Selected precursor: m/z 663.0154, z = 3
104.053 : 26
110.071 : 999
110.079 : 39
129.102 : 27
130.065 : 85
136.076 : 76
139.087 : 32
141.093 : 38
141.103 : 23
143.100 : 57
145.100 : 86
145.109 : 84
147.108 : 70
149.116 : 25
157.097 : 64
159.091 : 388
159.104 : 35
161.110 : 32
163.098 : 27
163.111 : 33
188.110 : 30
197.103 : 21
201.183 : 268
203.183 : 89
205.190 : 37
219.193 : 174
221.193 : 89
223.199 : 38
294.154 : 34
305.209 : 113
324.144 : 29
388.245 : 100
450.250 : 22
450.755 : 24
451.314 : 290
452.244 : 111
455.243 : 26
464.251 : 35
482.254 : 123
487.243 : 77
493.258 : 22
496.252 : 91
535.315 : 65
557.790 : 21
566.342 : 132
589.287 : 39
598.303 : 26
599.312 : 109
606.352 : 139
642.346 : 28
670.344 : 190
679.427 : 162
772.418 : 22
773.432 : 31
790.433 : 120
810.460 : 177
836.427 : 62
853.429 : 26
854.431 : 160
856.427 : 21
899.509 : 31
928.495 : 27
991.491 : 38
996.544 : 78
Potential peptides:
  [+304.2054]-M[+15.9949]FAPSHWMLDK[+304.2054]: 99%
Monoisotopic mass: 1986.0317 Da
Backbone bonds with an ion: 9 of 10
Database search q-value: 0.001
Protein match: 40S ribosomal protein S4 (PCOR1329_LOCUS21485, A0ABN9RRE6)
Fragment assignments: 104.05 [imm M] | 110.07 [imm H] | 159.09 [imm W] | 305.21 [whole tag] | 324.14 [int HW] | 451.31 [y1] | 452.24 [b1] | 487.24 [b6-H2O²⁺] | 496.25 [b6²⁺] | 535.32 [b2-CH4SO] | 566.34 [y2] | 589.29 [b7²⁺] | 599.31 [b2] | 606.35 [b3-CH4SO] | 642.35 [a3] | 670.34 [b3] | 679.43 [y3] | 790.43 [b5-CH4SO] | 810.46 [y4] | 836.43 [b5-H2O] | 854.43 [b5] | 991.49 [b6] | 996.54 [y5]

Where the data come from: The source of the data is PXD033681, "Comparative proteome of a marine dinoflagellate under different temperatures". The sample originates from Prorocentrum donghaiense. The sample: material: cells; medium: K medium in filtered seawater (30 psu); itraq mix: 19, 22, 25 and 28 °C, two biological replicates each. Digestion was done with trypsin. Acquisition details: instrument Q Exactive, fragmentation HCD.